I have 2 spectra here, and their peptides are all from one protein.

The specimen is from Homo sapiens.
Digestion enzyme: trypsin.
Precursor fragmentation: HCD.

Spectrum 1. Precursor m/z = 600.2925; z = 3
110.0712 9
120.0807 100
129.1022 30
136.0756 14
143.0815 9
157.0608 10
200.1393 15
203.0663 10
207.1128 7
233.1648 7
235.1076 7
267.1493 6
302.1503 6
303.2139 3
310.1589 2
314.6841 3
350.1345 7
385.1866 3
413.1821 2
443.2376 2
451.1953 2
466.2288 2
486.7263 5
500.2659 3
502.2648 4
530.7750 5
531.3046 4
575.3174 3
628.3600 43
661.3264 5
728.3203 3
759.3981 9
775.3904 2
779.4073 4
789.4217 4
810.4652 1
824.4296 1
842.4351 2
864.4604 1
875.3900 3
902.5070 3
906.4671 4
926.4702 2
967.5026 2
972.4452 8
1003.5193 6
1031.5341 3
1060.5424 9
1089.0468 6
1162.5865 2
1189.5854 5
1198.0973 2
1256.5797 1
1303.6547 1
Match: SDFFLEGPFMPPRMK [secure, 99%]
Matched peaks: imm F (120.0807), y5 (628.3600), y1-H2O (129.1022), b2 (203.0663), y9 (1060.5424), y6 (759.3981), b3 (350.1345), internal GPF (302.1503), y8 (1003.5193), y10 (1189.5854), y9 2+ (530.7750), y7 (906.4671), y8 2+ (502.2648), y4 (531.3046), b8-H2O (875.3900), y5 2+ (314.6841)

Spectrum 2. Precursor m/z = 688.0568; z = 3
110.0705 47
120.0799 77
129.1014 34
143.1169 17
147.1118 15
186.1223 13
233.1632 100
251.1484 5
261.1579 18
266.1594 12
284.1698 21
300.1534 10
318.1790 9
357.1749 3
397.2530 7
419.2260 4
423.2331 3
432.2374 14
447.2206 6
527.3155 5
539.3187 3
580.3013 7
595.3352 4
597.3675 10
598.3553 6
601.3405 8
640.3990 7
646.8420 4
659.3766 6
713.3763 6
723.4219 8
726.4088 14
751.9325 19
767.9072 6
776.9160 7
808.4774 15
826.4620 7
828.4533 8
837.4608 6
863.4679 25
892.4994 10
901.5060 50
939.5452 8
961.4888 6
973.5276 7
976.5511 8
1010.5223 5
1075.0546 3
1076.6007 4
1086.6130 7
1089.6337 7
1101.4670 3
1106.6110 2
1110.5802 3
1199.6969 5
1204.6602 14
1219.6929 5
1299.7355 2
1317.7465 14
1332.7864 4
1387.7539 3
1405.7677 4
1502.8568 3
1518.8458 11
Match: FIGELGKLDLIHESILHK [secure, 99%]
Matched peaks: a2 (233.1632), imm F (120.0799), y16 2+ (901.5060), imm H (110.0705), y1-H2O (129.1014), y7 (863.4679), y2 (284.1698), y13 2+ (751.9325), b2 (261.1579), y14 2+ (808.4774), y1 (147.1118), y10 (1204.6602), y11 (1317.7465), y6 (726.4088), y7 2+ (432.2374), internal GK (186.1223), y2-H2O (266.1594), y5 (597.3675), y16-H2O 2+ (892.4994), internal IGE (300.1534), b3 (318.1790), y8 (976.5511), y16 3+ (601.3405), y12 2+ (723.4219), b9 (973.5276), y3 (397.2530), b10 (1086.6130), y9 (1089.6337), b14 2+ (776.9160), b14-H2O 2+ (767.9072), y11 2+ (659.3766), b4 (447.2206), b11 (1199.6969), internal IH (251.1484), a4 (419.2260), internal GELG (357.1749), y13 (1502.8568), y7-H2O 2+ (423.2331), y11-H2O (1299.7355)

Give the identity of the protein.
Eukaryotic translation initiation factor 4 gamma 2 (EIF4G2, P78344).

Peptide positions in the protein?
FIGELGKLDLIHESILHK (213-230), SDFFLEGPFMPPRMK (348-362).

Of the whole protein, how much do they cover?
33 of 907 amino acid residues (4%).